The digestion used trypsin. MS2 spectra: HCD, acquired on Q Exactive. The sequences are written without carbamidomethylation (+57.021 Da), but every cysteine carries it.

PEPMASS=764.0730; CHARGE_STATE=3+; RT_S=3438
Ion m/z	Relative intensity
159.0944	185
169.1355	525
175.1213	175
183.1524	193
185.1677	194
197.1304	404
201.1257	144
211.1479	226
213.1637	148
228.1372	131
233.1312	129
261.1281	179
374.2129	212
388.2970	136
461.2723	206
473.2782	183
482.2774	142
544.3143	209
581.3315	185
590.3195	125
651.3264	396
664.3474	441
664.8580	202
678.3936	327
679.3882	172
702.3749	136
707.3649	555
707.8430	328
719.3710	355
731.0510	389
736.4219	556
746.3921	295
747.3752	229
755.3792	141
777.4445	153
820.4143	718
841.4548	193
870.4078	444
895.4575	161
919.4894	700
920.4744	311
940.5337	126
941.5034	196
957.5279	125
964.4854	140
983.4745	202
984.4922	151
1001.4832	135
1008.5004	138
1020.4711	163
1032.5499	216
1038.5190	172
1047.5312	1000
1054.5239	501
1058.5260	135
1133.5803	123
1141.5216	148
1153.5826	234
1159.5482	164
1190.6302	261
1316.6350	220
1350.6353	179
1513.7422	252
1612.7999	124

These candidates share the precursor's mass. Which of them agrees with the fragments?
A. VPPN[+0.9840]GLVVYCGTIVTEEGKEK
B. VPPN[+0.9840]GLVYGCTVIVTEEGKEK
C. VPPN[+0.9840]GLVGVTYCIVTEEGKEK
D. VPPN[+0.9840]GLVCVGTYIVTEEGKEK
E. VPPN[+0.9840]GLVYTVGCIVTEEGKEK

A; VPPN[+0.9840]GLVVYCGTIVTEEGKEK. Per candidate, the matched b and y ions number 15 for A, 13 for B, 11 for C, 11 for D and 12 for E.

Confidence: high, 95%
Labelled peaks: 1047.5312 y_19++, 820.4143 y_7, 919.4894 y_8, 169.1355 a_2, 197.1304 b_2, 719.3710 y_6, 678.3936 b_7, 1190.6302 y_11, 1513.7422 y_13, 1032.5499 y_9, 461.2723 y_4, 941.5034 y_17++, 581.3315 internal PN[+0.9840]GLVV, 1350.6353 y_12, 1038.5190 y_19-H2O++, 777.4445 b_8, 940.5337 b_9, 590.3195 y_5, 1612.7999 y_14